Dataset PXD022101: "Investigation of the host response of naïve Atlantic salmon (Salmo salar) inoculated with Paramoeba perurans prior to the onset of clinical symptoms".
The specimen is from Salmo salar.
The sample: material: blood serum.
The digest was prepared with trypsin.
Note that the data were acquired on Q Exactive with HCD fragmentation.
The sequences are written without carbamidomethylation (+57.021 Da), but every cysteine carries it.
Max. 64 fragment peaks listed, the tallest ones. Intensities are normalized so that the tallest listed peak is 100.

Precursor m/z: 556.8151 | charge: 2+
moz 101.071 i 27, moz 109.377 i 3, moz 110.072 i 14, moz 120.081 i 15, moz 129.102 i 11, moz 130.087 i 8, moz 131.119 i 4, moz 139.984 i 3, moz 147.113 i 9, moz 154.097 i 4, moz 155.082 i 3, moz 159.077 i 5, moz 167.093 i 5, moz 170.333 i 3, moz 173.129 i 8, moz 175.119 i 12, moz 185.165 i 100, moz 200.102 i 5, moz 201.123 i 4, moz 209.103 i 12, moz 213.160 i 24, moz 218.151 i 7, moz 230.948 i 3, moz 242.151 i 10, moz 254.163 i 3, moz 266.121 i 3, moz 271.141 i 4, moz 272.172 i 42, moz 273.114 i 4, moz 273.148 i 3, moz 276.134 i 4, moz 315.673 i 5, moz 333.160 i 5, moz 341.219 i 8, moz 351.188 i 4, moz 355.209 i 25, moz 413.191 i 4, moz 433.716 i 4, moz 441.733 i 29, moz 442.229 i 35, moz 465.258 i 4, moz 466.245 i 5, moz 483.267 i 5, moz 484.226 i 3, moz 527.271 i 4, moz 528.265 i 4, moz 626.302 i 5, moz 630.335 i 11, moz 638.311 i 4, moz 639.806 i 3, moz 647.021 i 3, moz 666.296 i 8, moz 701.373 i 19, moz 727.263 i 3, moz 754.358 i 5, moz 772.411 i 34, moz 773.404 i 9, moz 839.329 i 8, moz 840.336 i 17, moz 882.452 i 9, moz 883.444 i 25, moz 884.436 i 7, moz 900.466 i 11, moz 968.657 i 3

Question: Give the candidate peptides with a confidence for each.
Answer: {"VIQAAFQHAK": "confident, 99%"}

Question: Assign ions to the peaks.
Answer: 185.165 is a2, 442.229 is y8-NH3^2, 772.411 is y7, 101.071 is imm. Q, 883.444 is y8-NH3, 355.209 is y3, 213.160 is b2, 701.373 is y6, 120.081 is imm. F, 110.072 is imm. H, 209.103 is int HA, 630.335 is y5, 129.102 is y1-H2O, 900.466 is y8, 242.151 is int IQ, 147.113 is y1, 130.087 is y1-NH3, 341.219 is b3, 218.151 is y2, 200.102 is int QA, 315.673 is y5^2, 483.267 is y4, 466.245 is y4-NH3, 201.123 is y2-NH3, 351.188 is y6^2, 271.141 is int QAA, 276.134 is int FQ, 413.191 is int FQH, 465.258 is y4-H2O